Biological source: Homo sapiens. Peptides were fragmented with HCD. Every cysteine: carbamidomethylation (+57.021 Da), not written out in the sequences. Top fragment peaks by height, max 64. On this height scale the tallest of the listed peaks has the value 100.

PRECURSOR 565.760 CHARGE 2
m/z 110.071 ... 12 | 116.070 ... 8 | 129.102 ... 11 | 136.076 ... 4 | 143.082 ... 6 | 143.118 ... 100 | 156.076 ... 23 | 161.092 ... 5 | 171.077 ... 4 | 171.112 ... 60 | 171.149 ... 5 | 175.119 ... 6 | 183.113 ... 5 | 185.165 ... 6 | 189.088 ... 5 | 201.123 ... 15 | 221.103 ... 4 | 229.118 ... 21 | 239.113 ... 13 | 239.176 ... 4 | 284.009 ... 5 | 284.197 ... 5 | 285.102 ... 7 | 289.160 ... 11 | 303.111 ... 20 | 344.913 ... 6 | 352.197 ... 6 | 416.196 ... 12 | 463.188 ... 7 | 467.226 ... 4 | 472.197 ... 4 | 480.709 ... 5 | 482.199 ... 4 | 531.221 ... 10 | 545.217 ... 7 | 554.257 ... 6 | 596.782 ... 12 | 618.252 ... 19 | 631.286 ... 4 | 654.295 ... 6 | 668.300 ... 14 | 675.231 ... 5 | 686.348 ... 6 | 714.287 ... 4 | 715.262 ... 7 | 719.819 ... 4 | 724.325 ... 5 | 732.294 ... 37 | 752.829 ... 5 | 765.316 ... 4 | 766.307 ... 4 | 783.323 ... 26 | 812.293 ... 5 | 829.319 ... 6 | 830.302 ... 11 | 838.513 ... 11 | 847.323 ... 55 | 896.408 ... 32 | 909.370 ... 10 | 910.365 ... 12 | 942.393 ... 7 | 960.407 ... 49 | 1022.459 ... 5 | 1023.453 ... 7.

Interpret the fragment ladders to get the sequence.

Charge 2+ and m/z 565.760 put the neutral mass of the precursor at 1129.505 Da.

Starting from water plus a proton (19.018), the y series reads from the C-terminus:
y1 156.076: +137.058 = H
y2 303.111: +147.035 = M(+15.99)
y3 416.196: +113.085 = L/I
y4 531.221: +115.025 = D
y5 618.252: +87.031 = S
y6 732.294: +114.042 = N
y7 847.323: +115.029 = D
y8 960.407: +113.084 = L/I
Between the last y ion and the whole peptide (MH+): 170.11 = a gap that could be A + V, or G + L/I

b series, N-terminal end first, starting from the mass of a proton (1.007):
b2 171.112: +170.105 = a gap that could be A + V, or G + L/I
b3 284.197: +113.085 = L/I

These singly charged ions give only part of the sequence: <170.105>LDNSDLM(ox)H. Mass does not tell L from I, so L stands for either.

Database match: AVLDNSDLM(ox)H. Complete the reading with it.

AV accounts for the 170.105 gap (calc. 170.106).
Total: 1129.507 Da calculated, 1129.505 Da from the precursor.

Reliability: 99%
Peak labels: imm. H (110.07) | a2 (143.12) | y1 (156.08) | b2 (171.11) | internal LD-CO (201.12) | internal LD (229.12) | y2-CH4SO (239.11) | b3 (284.20) | y2-H2O (285.10) | y2 (303.11) | y3-CH4SO (352.20) | y3 (416.20) | internal SDLM(ox) (463.19) | y4-CH4SO (467.23) | y8-NH3++ (472.20) | y8++ (480.71) | y4 (531.22) | y5-CH4SO (554.26) | y5 (618.25) | y6-CH4SO (668.30) | y6-H2O (714.29) | y6 (732.29) | y7-CH4SO (783.32) | y7-H2O (829.32) | y7-NH3 (830.30) | y7 (847.32) | y8-CH4SO (896.41) | y8-H2O (942.39) | y8 (960.41)